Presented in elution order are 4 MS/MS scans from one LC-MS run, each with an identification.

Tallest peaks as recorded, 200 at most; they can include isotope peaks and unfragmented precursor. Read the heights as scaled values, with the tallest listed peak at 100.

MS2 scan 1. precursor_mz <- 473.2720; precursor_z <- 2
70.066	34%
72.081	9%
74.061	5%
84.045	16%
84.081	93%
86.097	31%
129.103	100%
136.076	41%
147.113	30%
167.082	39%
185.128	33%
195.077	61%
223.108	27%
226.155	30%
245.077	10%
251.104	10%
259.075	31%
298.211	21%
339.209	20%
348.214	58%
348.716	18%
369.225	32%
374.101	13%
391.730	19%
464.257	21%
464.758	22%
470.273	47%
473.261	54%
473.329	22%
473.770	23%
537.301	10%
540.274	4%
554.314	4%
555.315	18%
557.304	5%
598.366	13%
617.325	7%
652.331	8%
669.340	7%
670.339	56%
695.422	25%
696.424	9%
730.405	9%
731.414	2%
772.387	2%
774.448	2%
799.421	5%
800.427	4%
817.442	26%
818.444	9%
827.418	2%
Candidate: KSINNLEK (probable, 90%)
Matched peaks: y1-H2O 129.103 | imm(K-NH3) 84.081 | imm(L/I) 86.097 | y1 147.113 | y7 817.442 | p-NH3 2+ 464.758 | imm(E-H2O) 84.045 | y7 M+1 818.444 | y6 730.405 | y5 617.325 | b7 799.421 | b5 557.304 | b5-NH3 540.274 | b7 M+1 800.427 | y6 M+1 731.414

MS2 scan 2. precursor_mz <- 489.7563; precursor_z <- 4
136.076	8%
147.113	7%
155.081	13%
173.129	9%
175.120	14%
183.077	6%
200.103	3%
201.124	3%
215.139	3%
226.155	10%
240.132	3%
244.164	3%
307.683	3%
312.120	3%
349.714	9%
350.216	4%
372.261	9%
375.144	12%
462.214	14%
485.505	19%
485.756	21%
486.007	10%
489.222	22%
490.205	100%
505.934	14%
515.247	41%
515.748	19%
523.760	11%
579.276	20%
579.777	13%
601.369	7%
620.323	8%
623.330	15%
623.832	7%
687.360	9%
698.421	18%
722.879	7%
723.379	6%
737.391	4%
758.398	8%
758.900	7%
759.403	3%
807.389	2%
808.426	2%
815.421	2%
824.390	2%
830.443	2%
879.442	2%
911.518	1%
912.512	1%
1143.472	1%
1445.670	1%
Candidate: RRWDQTADQTPGATPKK (probable, 90%)
Matched peaks: b8 2+ 515.247 | p-NH3 4+ M+1 485.756 | b9 2+ 579.276 | b8 2+ M+1 515.748 | p-NH3 4+ 485.505 | y7 698.421 | b9 2+ M+1 579.777 | p-NH3 4+ M+2 486.007 | y7 2+ 349.714 | y3 372.261 | y6 601.369 | y1 147.113 | y7 2+ M+1 350.216

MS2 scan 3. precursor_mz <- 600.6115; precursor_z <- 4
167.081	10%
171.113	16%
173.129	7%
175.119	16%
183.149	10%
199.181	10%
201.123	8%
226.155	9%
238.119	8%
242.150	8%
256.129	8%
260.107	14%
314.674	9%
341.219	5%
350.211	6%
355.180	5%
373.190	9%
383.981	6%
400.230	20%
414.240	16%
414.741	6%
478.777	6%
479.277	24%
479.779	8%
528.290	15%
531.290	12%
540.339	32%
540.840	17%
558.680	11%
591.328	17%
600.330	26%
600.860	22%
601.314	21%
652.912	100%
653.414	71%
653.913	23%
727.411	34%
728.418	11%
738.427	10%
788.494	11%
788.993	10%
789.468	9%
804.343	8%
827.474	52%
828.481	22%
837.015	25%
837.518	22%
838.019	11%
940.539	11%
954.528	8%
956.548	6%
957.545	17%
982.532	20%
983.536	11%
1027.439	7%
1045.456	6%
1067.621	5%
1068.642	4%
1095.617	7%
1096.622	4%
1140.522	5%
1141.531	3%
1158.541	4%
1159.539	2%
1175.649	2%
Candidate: SSSRLPVPSAIPKPATRVPLIGR (probable, 90%)
Matched peaks: y12 2+ 652.912 | y12 2+ M+1 653.414 | b7 727.411 | y10 2+ 540.339 | y16 2+ 837.015 | y12 2+ M+2 653.913 | y16 2+ M+1 837.518 | b10 982.532 | y10 2+ M+1 540.840 | internal IG 171.113 | y1 175.119 | b5 531.290 | y15 2+ 788.494 | y16 2+ M+2 838.019 | b7 M+1 728.418 | b10 M+1 983.536 | y15 2+ M+1 788.993 | internal PK 226.155 | b6 2+ 314.674 | internal PSA 256.129 | internal PSA-H2O 238.119 | b11 1095.617 | a11 1067.621 | b11 M+1 1096.622 | b12-NH3 1175.649

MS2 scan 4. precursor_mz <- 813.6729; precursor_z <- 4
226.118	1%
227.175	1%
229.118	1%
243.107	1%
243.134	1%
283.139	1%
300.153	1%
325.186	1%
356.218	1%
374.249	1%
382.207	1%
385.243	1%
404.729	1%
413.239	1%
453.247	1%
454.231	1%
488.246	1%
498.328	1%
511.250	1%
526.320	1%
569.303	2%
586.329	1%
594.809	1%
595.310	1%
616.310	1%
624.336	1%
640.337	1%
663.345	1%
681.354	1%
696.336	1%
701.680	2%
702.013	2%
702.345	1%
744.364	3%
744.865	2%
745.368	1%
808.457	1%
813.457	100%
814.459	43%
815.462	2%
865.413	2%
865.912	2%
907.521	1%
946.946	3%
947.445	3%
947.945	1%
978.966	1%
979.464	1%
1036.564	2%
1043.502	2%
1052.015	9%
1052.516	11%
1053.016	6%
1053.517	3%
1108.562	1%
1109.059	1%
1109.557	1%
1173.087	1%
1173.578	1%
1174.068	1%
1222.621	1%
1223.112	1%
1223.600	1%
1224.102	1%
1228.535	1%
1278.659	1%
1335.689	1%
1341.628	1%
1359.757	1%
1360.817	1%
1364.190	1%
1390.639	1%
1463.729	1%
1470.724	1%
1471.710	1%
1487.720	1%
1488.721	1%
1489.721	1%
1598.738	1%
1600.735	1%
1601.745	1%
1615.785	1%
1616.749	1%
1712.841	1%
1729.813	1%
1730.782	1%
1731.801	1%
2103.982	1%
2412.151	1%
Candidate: ILEGLGPQVELPLYNQPSDTRQYHENIK (probable, 90%)
Matched peaks: y17 2+ M+1 1052.516 | y17 2+ 1052.015 | y17 2+ M+2 1053.016 | y15 2+ M+1 947.445 | y15 2+ 946.946 | y17 2+ M+3 1053.517 | y12 2+ 744.364 | b10 1036.564 | y12 2+ M+1 744.865 | y17 3+ M+1 702.013 | y14 2+ 865.413 | y17-NH3 2+ 1043.502 | y17 3+ 701.680 | y14 2+ M+1 865.912 | y15 2+ M+2 947.945 | y18 2+ M+1 1109.059 | y17 3+ M+2 702.345 | y18 2+ 1108.562 | b9 907.521 | b8 808.457 | b2 227.175 | y9 2+ 594.809 | y19 2+ 1173.087 | b5 526.320 | y12 1487.720 | y18 2+ M+2 1109.557 | y12 2+ M+2 745.368 | internal PQ 226.118 | y20 2+ M+1 1223.112 | b4 413.239 | y9 2+ M+1 595.310 | y12 M+1 1488.721 | internal GPQ 283.139 | y20 2+ 1222.621 | internal PLYNQ 616.310 | internal PQVE 454.231 | a5 498.328 | internal GPQV 382.207 | internal LEG 300.153 | internal PQV 325.186 | internal VE 229.118 | internal PLYN 488.246 | y5 640.337 | y12 M+2 1489.721 | a4 385.243 | b3 356.218 | y4-H2O 2+ 243.134 | y14 1729.813 | internal NQ 243.107 | y13 1615.785 | y13-NH3 1598.738

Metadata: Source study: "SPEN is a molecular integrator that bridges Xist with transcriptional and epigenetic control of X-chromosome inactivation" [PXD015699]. The sample was prepared from Mus musculus. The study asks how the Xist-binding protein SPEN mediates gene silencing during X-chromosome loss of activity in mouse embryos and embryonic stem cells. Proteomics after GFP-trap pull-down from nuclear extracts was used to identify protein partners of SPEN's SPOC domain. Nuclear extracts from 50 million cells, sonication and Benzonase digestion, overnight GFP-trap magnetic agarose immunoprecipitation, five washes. Experimental condition: material: nuclear extract; extract: GFP-trap immunoprecipitate. Proteins were subjected to digestion with trypsin. Fragmentation by HCD; spectra measured on Q Exactive HF-X.